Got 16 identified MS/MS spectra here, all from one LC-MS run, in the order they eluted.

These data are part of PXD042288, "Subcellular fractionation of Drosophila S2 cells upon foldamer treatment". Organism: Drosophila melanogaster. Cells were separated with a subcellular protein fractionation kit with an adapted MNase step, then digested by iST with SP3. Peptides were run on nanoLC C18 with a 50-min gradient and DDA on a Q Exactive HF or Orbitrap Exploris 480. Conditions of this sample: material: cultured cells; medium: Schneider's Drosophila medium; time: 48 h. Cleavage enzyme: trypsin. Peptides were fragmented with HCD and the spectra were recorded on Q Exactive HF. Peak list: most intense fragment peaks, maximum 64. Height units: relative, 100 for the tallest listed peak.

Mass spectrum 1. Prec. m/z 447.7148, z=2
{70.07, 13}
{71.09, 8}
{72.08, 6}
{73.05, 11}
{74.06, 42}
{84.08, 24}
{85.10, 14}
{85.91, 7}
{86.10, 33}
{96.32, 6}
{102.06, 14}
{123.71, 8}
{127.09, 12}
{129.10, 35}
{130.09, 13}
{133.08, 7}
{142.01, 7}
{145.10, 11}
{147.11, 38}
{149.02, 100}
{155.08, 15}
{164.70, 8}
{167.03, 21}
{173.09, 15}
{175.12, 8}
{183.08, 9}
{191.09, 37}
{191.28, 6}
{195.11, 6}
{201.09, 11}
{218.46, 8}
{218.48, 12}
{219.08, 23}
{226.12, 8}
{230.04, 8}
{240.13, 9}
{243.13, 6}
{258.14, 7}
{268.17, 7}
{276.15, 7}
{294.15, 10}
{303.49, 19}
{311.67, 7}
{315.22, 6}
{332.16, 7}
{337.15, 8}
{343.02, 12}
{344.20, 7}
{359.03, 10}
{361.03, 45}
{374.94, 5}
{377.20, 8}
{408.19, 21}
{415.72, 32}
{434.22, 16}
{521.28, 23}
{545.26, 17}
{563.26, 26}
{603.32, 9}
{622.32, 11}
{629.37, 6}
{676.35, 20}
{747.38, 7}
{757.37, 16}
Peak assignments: y1 = 147.11; y2 = 276.15; y3 = 377.20; y4 = 434.22; y5 = 563.26; y6 = 676.35; y7 = 747.38; b2 = 219.08; b3 = 332.16; y1-H2O = 129.10; y1-NH3 = 130.09; y2-H2O = 258.14; y5-H2O = 545.26; b2-CH4SO = 155.08; b3-CH4SO = 268.17; a2 = 191.09; T immonium = 74.06; K-NH3 immonium = 84.08; L/I immonium = 86.10; E immonium = 102.06
Suggested sequence: M[Oxidation]ALEGTEK
Conf.: 99%

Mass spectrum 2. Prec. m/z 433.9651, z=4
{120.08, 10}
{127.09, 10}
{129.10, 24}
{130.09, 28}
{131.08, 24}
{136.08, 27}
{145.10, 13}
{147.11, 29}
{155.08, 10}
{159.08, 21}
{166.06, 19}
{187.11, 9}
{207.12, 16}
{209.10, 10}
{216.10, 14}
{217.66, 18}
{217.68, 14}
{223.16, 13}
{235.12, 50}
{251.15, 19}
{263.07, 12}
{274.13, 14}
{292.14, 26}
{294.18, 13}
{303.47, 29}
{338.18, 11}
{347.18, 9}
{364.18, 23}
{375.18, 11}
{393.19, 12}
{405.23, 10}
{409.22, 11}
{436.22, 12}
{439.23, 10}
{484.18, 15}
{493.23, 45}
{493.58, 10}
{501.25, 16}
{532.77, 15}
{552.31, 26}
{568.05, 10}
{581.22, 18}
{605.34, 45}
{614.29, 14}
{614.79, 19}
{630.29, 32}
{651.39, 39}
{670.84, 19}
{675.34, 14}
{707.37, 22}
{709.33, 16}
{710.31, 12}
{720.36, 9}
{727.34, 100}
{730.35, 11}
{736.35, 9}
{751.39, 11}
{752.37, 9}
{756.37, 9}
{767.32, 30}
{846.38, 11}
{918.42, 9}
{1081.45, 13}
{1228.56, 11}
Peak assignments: y1 = 147.11; y5 = 493.23; y6 = 630.29; y7 = 727.34; y7²⁺ = 364.18; y10²⁺ = 532.77; y11²⁺ = 614.29; y12²⁺ = 670.84; b2 = 159.08; b4 = 393.19; b7 = 756.37; b14²⁺ = 736.35; y1-H2O = 129.10; y1-NH3 = 130.09; y7-H2O = 709.33; y7-NH3 = 710.31; y8-H2O = 846.38; y13-H2O²⁺ = 730.35; b4-H2O = 375.18; a2 = 131.08; int GPH = 292.14; int SIH = 338.18; int GPHI = 405.23; int HIYS = 501.25; Y immonium = 136.08; y11²⁺ M+1 = 614.79
Suggested sequence: TGPHIYSIHPHGSSDK
Conf.: 99%

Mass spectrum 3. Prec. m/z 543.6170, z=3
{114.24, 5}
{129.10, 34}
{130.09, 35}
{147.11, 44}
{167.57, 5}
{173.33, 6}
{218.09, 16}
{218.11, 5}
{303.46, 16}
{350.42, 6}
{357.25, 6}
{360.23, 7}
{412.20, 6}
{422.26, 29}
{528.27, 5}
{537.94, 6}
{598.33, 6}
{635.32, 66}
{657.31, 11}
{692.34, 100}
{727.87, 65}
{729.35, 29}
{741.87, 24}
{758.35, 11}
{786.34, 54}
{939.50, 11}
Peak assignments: y1 = 147.11; y3 = 360.23; y7²⁺ = 422.26; b6 = 657.31; b7 = 786.34; b9²⁺ = 528.27; b11²⁺ = 635.32; b12²⁺ = 692.34; b13²⁺ = 741.87; y1-H2O = 129.10; y1-NH3 = 130.09; a7 = 758.35; precursor-NH3³⁺ = 537.94
Suggested sequence: AERDNAEIRVDNVK
Conf.: 90%

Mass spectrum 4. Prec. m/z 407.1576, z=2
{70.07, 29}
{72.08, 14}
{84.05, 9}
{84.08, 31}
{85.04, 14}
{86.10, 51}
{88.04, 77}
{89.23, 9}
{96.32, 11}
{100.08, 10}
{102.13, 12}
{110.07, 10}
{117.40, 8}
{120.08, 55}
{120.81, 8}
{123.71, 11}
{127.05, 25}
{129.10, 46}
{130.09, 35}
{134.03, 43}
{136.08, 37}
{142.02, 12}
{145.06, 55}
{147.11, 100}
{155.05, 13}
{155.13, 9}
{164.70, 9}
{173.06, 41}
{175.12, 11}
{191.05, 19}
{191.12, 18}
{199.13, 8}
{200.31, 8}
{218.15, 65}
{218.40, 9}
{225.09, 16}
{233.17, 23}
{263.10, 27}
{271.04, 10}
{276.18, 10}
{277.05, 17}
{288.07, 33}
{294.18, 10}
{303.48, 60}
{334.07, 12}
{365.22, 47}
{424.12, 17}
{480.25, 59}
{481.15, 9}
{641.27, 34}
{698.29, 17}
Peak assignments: y1 = 147.11; y2 = 218.15; y3 = 365.22; y4 = 480.25; y5 = 641.27; y6 = 698.29; b2 = 173.06; b3 = 334.07; y1-H2O = 129.10; y1-NH3 = 130.09; b2-H2O = 155.05; a1 = 88.04; a2 = 145.06; int DF = 263.10; int C[+58.0055]D = 277.05; int C[+58.0055]DF = 424.12; K-NH3 immonium = 84.08; F immonium = 120.08
Suggested sequence: DGC[+58.0055]DFAK
Conf.: 90%

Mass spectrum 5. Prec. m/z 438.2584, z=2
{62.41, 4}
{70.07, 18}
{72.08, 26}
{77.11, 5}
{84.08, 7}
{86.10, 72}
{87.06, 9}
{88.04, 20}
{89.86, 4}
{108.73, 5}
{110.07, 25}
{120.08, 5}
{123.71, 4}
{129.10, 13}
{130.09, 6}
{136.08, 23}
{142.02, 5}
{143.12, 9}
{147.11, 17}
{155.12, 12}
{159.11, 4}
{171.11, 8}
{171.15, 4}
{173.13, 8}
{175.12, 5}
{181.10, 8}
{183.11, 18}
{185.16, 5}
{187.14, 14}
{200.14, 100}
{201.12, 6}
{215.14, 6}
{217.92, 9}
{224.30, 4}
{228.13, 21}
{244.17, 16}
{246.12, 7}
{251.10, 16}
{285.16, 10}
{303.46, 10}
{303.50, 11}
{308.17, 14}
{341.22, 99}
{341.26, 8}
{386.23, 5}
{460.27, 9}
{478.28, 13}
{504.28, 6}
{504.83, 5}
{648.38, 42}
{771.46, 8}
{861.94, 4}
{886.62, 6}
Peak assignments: y1 = 147.11; y2 = 244.17; y3 = 341.22; y4 = 478.28; y6 = 648.38; b2 = 228.13; b3 = 285.16; y1-H2O = 129.10; y1-NH3 = 130.09; y4-H2O = 460.27; a1 = 87.06; a2 = 200.14; int LG-CO = 143.12; int LG = 171.11; int GIH = 308.17; P immonium = 70.07; K-NH3 immonium = 84.08; L/I immonium = 86.10; H immonium = 110.07
Suggested sequence: NLGIHPPK
Conf.: 99%

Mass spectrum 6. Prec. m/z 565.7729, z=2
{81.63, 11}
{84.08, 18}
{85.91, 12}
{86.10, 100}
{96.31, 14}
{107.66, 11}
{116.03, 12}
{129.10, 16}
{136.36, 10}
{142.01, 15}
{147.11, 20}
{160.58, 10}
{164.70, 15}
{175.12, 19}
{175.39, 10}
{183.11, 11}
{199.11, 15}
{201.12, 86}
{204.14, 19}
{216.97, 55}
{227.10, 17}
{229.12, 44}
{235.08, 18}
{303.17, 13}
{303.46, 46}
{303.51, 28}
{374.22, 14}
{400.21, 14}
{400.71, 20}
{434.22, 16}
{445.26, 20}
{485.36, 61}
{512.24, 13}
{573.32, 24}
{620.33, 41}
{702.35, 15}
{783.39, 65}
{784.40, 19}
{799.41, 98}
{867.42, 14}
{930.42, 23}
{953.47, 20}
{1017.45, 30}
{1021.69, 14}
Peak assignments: y1 = 147.11; y2 = 204.14; y4 = 434.22; y6 = 620.33; y7 = 783.39; y8 = 930.42; y9 = 1017.45; b2 = 201.12; y1-H2O = 129.10; b2-H2O = 183.11; K-NH3 immonium = 84.08; L/I immonium = 86.10
Suggested sequence: ISM[Oxidation]YSVETGK
Conf.: 99%

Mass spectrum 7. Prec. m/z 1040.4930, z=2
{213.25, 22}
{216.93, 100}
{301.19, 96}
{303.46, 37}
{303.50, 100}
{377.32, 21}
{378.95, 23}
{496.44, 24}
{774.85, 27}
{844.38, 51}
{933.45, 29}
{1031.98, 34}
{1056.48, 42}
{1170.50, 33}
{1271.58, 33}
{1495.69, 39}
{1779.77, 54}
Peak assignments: y3 = 301.19; y8 = 844.38; y10 = 1056.48; y11 = 1170.50; y12 = 1271.58; y18²⁺ = 933.45; b17 = 1779.77; precursor-NH3²⁺ = 1031.98
Suggested sequence: VDGVTLSHTNPDGHEGYPGK
Conf.: 90%

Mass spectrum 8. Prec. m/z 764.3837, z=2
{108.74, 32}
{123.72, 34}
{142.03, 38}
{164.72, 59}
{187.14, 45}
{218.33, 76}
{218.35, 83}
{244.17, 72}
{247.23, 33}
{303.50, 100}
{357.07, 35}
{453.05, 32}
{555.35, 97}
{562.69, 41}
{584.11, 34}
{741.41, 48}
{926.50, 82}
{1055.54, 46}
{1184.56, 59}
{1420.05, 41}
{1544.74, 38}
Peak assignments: y2 = 244.17; y5 = 555.35; y7 = 741.41; y9 = 926.50; y10 = 1055.54; a2 = 187.14
Suggested sequence: LTEEEANADPITPK
Conf.: 90%

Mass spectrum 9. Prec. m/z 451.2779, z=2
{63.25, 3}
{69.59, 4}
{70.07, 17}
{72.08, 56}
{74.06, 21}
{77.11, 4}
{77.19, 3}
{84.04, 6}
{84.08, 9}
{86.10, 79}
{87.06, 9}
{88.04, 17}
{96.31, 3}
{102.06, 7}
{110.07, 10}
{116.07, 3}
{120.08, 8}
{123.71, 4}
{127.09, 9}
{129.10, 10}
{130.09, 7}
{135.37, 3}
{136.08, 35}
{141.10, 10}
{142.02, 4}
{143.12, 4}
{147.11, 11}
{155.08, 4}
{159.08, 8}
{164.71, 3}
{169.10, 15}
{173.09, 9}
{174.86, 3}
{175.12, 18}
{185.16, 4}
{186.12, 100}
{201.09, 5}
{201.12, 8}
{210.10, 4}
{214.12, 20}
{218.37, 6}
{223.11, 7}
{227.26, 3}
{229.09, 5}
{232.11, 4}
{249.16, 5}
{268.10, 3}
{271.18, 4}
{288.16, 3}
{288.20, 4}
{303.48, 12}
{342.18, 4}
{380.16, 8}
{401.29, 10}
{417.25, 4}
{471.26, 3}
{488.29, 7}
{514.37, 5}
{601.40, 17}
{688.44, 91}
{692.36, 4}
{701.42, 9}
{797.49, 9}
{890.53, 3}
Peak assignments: y1 = 175.12; y2 = 288.20; y3 = 401.29; y4 = 514.37; y5 = 601.40; y6 = 688.44; b2 = 214.12; y2-NH3 = 271.18; a1 = 87.06; a2 = 186.12; int SI = 201.12; int SSI = 288.16; V immonium = 72.08; L/I immonium = 86.10
Suggested sequence: NVSSILIR
Conf.: 99%

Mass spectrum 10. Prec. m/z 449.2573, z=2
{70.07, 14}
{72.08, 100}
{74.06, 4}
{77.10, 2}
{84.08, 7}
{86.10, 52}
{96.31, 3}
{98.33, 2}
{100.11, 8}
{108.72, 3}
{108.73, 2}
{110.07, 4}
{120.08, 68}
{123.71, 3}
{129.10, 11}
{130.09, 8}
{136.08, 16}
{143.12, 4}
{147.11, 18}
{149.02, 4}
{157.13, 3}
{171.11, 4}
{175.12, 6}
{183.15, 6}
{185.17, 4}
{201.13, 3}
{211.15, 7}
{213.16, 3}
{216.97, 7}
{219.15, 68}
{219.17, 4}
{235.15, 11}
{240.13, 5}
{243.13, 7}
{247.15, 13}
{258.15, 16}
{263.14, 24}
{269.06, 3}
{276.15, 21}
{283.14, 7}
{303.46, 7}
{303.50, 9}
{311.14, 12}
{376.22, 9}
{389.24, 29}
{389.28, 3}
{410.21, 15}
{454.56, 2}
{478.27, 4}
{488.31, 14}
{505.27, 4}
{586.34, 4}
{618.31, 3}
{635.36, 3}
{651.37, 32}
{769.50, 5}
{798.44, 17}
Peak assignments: y1 = 147.11; y2 = 276.15; y3 = 389.24; y4 = 488.31; y5 = 651.37; y6 = 798.44; b2 = 247.15; b3 = 410.21; y1-H2O = 129.10; y1-NH3 = 130.09; y2-H2O = 258.15; a2 = 219.15; int VI-CO = 185.17; int VI = 213.16; int YV-CO = 235.15; int IE = 243.13; int YV = 263.14; int FY-CO = 283.14; int FY = 311.14; int YVI = 376.22; int YVIE = 505.27; V immonium = 72.08; K-NH3 immonium = 84.08; L/I immonium = 86.10; F immonium = 120.08; Y immonium = 136.08
Suggested sequence: VFYVIEK
Conf.: 99%

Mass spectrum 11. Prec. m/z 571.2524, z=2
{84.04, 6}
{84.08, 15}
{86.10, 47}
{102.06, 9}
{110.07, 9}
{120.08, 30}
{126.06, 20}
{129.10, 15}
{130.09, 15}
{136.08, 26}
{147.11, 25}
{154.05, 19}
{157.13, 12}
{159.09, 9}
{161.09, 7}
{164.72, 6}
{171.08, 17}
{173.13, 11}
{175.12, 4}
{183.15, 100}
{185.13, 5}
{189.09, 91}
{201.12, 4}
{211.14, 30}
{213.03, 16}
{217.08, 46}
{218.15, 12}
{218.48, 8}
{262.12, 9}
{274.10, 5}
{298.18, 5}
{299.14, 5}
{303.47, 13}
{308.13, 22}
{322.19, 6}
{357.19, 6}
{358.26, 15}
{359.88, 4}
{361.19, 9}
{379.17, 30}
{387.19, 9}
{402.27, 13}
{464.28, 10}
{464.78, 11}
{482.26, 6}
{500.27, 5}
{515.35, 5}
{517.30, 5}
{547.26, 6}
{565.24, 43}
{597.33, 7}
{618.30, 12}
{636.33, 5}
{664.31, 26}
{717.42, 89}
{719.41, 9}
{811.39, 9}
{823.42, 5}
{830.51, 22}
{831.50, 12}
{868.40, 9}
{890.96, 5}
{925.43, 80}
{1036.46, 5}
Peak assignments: y1 = 147.11; y2 = 308.13; y3 = 379.17; y4 = 565.24; y5 = 664.31; y6 = 811.39; y7 = 868.40; y8 = 925.43; b2 = 217.08; b3 = 274.10; y1-H2O = 129.10; y1-NH3 = 130.09; y9-H2O = 1036.46; a2 = 189.09; int GGF = 262.12; int GGFV = 361.19; E-H2O immonium = 84.04; K-NH3 immonium = 84.08; E immonium = 102.06; F immonium = 120.08; W immonium = 159.09
Suggested sequence: SEGGFVWAC[+58.0055]K
Conf.: 90%

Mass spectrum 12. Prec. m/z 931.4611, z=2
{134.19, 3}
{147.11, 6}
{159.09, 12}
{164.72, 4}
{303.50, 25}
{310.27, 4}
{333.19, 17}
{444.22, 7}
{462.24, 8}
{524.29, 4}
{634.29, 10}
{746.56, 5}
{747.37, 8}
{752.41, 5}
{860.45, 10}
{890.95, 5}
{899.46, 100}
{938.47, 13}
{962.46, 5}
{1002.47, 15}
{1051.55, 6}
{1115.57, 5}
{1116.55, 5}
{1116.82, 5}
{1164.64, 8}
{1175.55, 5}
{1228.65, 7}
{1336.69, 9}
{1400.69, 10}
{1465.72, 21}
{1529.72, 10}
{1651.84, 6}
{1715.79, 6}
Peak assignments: y1 = 147.11; y2 = 333.19; y3 = 462.24; y5 = 634.29; y6 = 747.37; y7 = 860.45; y10 = 1175.55; b8²⁺ = 444.22; b9 = 1002.47; b10 = 1115.57; b11 = 1228.65; b13 = 1400.69; b14 = 1529.72; b15 = 1715.79; b7-CH4SO = 752.41; b9-CH4SO = 938.47; b10-CH4SO = 1051.55; b11-CH4SO = 1164.64; b13-CH4SO = 1336.69; precursor-CH4SO²⁺ = 899.46; W immonium = 159.09
Suggested sequence: RM[Oxidation]GQVVEADILGDEWK
Conf.: 99%

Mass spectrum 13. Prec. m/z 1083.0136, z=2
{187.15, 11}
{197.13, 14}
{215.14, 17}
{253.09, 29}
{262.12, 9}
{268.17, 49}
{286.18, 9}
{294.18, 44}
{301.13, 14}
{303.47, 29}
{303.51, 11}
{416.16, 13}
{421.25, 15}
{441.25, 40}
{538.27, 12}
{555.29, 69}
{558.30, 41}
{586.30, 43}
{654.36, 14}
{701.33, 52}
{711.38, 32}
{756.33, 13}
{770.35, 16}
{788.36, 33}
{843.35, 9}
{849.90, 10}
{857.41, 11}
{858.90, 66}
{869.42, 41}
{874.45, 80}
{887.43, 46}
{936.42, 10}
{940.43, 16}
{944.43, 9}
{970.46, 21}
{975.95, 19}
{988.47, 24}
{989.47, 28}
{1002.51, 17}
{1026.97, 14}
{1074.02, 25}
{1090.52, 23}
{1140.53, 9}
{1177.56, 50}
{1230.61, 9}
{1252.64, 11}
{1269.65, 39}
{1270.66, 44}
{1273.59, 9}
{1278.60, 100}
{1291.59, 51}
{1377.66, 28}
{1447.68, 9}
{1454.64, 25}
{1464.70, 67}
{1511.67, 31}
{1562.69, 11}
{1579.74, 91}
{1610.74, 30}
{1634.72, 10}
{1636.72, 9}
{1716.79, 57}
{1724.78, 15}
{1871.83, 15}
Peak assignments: y2 = 294.18; y3 = 441.25; y4 = 555.29; y5 = 654.36; y6 = 711.38; y7 = 874.45; y8 = 989.47; y9 = 1090.52; y10 = 1177.56; y11 = 1278.60; y12 = 1377.66; y13 = 1464.70; y14 = 1579.74; y15 = 1716.79; y15²⁺ = 858.90; y16²⁺ = 940.43; y17²⁺ = 975.95; b2 = 215.14; b3 = 286.18; b5 = 586.30; b6 = 701.33; b7 = 788.36; b8 = 887.43; b12 = 1291.59; b13 = 1454.64; b14 = 1511.67; b14²⁺ = 756.33; b15 = 1610.74; b16 = 1724.78; b17²⁺ = 936.42; y4-NH3 = 538.27; y13-NH3 = 1447.68; y14-NH3 = 1562.69; b2-H2O = 197.13; b3-H2O = 268.17; b7-H2O = 770.35; b8-H2O = 869.42; b9-H2O = 970.46; a2 = 187.15; a5 = 558.30; precursor-H2O²⁺ = 1074.02; int HD = 253.09; int NF = 262.12; int YH = 301.13; int YHD = 416.16
Suggested sequence: ITAYHDSVTSTDYGVNFFK
Conf.: 99%

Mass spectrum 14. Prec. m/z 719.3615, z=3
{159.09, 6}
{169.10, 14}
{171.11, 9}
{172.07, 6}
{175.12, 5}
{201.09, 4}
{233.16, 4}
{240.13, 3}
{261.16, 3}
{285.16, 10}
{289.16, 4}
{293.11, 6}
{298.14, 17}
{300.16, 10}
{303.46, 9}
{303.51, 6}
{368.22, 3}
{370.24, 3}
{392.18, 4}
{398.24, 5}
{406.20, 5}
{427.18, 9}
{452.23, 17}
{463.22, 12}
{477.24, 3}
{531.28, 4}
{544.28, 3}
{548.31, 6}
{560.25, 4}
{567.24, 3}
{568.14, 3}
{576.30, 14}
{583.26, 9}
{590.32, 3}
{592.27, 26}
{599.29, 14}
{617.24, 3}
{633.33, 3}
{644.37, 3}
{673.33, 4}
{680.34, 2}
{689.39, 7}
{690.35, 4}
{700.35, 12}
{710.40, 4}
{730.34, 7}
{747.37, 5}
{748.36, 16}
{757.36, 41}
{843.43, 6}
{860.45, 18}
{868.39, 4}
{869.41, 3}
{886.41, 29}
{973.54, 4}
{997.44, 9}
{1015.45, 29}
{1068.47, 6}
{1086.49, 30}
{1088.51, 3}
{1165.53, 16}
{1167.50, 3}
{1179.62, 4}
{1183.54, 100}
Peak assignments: y1 = 175.12; y2 = 289.16; y3 = 452.23; y4 = 599.29; y5 = 700.35; y6 = 757.36; y7 = 886.41; y8 = 1015.45; y9 = 1086.49; y10 = 1183.54; y10²⁺ = 592.27; b2 = 171.11; b3 = 300.16; b4 = 463.22; b5 = 576.30; b6 = 689.39; b8 = 860.45; b9 = 973.54; y8-H2O = 997.44; y9-H2O = 1068.47; y10-H2O = 1165.53; y10-H2O²⁺ = 583.26; b8-NH3 = 843.43; a5 = 548.31; int PA = 169.10; int NG = 172.07; int AE = 201.09; int ING = 285.16; int EY = 293.11; int PAE = 298.14; int VEY = 392.18; int LING = 398.24; int EYL = 406.20; int PAEE = 427.18
Suggested sequence: AVEYLINGIPAEEGTFYNR
Conf.: 99%

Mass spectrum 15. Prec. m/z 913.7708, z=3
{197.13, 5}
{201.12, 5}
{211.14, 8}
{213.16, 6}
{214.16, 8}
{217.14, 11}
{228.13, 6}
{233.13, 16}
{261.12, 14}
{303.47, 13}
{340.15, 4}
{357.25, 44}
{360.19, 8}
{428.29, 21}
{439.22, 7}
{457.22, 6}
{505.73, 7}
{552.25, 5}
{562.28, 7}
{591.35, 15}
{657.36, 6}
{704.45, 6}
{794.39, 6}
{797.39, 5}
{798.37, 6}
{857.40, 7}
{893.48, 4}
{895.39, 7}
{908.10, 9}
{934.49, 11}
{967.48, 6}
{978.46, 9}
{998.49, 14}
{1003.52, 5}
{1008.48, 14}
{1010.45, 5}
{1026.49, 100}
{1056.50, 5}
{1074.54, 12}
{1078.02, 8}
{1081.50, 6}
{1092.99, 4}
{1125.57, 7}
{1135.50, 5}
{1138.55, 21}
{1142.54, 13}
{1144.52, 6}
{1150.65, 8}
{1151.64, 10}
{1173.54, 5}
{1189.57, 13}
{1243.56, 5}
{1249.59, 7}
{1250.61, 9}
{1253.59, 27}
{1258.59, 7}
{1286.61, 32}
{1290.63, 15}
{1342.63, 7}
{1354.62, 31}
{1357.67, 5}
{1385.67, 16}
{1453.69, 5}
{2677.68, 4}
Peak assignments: y3 = 357.25; y4 = 428.29; y5 = 591.35; y6 = 704.45; y8 = 934.49; y10 = 1138.55; y11 = 1253.59; y12 = 1354.62; y13 = 1453.69; y15²⁺ = 857.40; b7 = 798.37; b8²⁺ = 457.22; b9 = 1026.49; b10²⁺ = 562.28; b11 = 1286.61; b12 = 1385.67; y11-CH4SO = 1189.57; b8-H2O = 895.39; b9-H2O = 1008.48; a2 = 201.12; a9 = 998.49; precursor-NH3³⁺ = 908.10; int IP = 211.14; int PY-CO = 233.13; int PY = 261.12; int PYV = 360.19
Suggested sequence: IDFVAHDDIPYVTDGM[Oxidation]DDIYAPLK
Conf.: 99%

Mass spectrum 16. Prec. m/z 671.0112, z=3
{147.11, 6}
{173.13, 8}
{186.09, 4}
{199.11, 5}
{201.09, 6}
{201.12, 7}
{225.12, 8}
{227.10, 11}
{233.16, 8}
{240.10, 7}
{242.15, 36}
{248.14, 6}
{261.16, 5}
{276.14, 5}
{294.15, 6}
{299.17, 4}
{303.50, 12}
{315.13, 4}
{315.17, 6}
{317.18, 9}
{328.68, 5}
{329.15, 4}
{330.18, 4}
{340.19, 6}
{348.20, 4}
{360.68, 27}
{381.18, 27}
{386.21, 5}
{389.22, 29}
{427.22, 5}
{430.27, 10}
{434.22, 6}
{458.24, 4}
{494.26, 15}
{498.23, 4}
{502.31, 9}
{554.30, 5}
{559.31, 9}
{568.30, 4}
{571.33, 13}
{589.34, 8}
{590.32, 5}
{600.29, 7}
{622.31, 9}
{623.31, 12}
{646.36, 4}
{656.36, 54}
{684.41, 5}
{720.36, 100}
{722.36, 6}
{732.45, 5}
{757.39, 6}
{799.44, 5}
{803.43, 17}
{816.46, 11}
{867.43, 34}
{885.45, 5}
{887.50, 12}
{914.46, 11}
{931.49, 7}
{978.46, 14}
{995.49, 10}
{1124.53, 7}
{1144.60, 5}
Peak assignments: y1 = 147.11; y2 = 294.15; y3 = 381.18; y4 = 494.26; y5 = 623.31; y6 = 720.36; y6²⁺ = 360.68; y7 = 867.43; y7²⁺ = 434.22; y8 = 995.49; y9 = 1124.53; b2 = 242.15; b3 = 389.22; b4 = 502.31; b5 = 589.34; b7 = 816.46; b8 = 887.50; b10 = 1144.60; y3-CH4SO = 317.18; y4-CH4SO = 430.27; y5-CH4SO = 559.31; y6-CH4SO = 656.36; y6-CH4SO²⁺ = 328.68; y7-CH4SO = 803.43; y8-CH4SO = 931.49; y8-NH3 = 978.46; b2-NH3 = 225.12; b5-H2O = 571.33; b6-H2O = 684.41; b7-NH3 = 799.44; int IS-CO = 173.13; int NA = 186.09; int PE-CO = 199.11; int AE = 201.09; int IS = 201.12; int PE = 227.10; int FI-CO = 233.16; int QF-CO = 248.14; int FI = 261.16; int QF = 276.14; int LNA = 299.17; int NAE = 315.13; int SLN = 315.17; int AEQ = 329.15; int PEI = 340.19; int SLNA = 386.21; int PEIS = 427.22
Suggested sequence: LQFISLNAEQFPEISM[Oxidation]K
Conf.: 99%